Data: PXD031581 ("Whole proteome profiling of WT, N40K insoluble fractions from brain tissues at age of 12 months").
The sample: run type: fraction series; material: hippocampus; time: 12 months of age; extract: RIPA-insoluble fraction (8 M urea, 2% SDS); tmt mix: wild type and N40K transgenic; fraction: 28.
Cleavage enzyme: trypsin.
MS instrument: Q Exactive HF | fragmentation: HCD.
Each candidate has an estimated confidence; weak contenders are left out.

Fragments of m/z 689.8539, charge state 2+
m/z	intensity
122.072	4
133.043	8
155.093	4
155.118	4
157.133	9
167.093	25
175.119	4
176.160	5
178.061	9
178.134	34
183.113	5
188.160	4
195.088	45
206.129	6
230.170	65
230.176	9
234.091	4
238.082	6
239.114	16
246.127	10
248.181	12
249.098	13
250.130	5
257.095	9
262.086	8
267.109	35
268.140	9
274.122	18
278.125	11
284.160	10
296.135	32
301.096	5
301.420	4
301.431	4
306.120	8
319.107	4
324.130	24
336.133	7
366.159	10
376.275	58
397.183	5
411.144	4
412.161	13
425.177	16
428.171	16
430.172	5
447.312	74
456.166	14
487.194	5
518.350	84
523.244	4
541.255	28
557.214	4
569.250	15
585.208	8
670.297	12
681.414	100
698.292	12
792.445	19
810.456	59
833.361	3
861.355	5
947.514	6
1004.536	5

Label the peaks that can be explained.
133.043 (imm(C(cam))), 167.093 (int. GH-CO), 195.088 (int. GH), 230.170 (intact tag), 234.091 (int. C[Carbamidomethyl]T-CO), 239.114 (int. HE-CO), 246.127 (a2+), 249.098 (int. HE-H2O), 262.086 (int. C[Carbamidomethyl]T), 267.109 (int. HE), 274.122 (b2+), 278.125 (int. TGH-H2O), 296.135 (int. TGH), 301.096 (int. C[Carbamidomethyl]TG-H2O), 306.120 (int. GHE-H2O), 319.107 (int. C[Carbamidomethyl]TG), 324.130 (int. GHE), 376.275 (y1+), 412.161 (int. HEY-H2O), 425.177 (int. TGHE), 430.172 (int. HEY), 447.312 (y2+), 456.166 (int. C[Carbamidomethyl]TGH), 487.194 (int. GHEY), 518.350 (y3+), 541.255 (a5+), 569.250 (b5+), 670.297 (a6+), 681.414 (y4+), 698.292 (b6+), 792.445 (y5-H2O+), 810.456 (y5+), 833.361 (a7+), 861.355 (b7+), 947.514 (y6+), 1004.536 (y7+)

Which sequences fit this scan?
LC[Carbamidomethyl]TGHEYAAK[TMT6plex]
Certainty: near certain
Alternative assignments: none in contention

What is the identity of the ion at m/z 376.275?
m/z 376.275 is y1+: the last residue (K), charge 1+.

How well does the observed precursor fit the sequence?
Computed m/z 689.8530, giving +1.4 ppm error.

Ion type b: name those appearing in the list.
b2, b5, b6 and b7.